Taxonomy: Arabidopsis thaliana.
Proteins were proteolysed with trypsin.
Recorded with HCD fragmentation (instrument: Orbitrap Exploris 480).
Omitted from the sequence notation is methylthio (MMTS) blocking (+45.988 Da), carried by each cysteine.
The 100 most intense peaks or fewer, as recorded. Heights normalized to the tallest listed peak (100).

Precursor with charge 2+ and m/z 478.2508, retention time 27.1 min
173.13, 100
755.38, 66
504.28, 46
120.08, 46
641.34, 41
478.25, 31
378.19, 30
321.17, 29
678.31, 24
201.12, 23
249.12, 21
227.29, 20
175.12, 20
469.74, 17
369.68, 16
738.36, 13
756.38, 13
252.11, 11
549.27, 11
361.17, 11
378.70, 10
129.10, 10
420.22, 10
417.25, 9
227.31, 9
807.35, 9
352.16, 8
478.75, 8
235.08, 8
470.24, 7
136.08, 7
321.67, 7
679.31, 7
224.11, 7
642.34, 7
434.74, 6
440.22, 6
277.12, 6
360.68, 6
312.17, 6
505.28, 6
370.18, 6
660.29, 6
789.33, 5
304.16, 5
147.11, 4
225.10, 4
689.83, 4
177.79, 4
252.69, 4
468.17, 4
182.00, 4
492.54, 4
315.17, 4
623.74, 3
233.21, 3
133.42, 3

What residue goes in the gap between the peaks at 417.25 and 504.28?
Taking the difference yields 87.03, in agreement with serine (S), residue mass 87.03.

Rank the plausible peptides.
SINHSLER (0.99)

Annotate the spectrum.
175.12  y1
304.16  y2
417.25  y3
504.28  y4
641.34  y5
321.17  y5++
755.38  y6
378.19  y6++
434.74  y7++
201.12  b2
315.17  b3
312.17  y5-H2O++
738.36  y6-NH3
369.68  y6-NH3++
173.13  a2
469.74  prec-NH3++
478.25  prec++
224.11  int. NH-CO
225.10  int. HS
252.11  int. NH
321.67  y5++ 13C
370.18  y6-NH3++ 13C
378.70  y6++ 13C
470.24  prec-NH3++ 13C
478.75  prec++ 13C
505.28  y4 13C
642.34  y5 13C
756.38  y6 13C

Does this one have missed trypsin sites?
Zero.